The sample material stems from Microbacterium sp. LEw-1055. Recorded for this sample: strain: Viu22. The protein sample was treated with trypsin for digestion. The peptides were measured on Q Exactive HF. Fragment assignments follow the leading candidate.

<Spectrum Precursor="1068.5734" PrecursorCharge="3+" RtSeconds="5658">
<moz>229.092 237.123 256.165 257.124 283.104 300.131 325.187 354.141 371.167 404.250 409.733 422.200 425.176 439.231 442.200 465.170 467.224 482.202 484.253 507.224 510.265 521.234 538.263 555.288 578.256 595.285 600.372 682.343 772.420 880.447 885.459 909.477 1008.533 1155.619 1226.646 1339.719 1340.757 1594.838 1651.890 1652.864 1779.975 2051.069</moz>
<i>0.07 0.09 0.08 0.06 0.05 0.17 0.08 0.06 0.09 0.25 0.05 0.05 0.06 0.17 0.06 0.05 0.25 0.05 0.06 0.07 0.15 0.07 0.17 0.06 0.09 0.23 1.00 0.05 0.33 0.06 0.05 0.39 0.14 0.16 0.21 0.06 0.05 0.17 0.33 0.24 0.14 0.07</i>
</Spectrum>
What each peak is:
404.250	y4+
600.372	y6+
772.420	y8+
909.477	y9+
1008.533	y10+
1155.619	y11+
1226.646	y12+
1339.719	y13+
1594.838	y16+
1651.890	y17+
1779.975	y18+
256.165	b3+
484.253	b5+
555.288	b6+
467.224	b5-NH3+
538.263	b6-NH3+
595.285	b7-NH3+
880.447	b10-NH3+
229.092	internal NN
257.124	internal AAN
300.131	internal ANN
371.167	internal AANN
Putative peptide: IAANNAGITALDEGLKGPSAIAFVHGDPVSVAK 90%
Formula: C142H231N39O45
Calculated mass: 3202.6986 Da
Mass error: -0.1 ppm
Measured neutral mass: 3202.698 Da
Residues the ladder does not order: I1-A3, G7-L15, P18-A20, G26-D27, P28-V29, S30-K33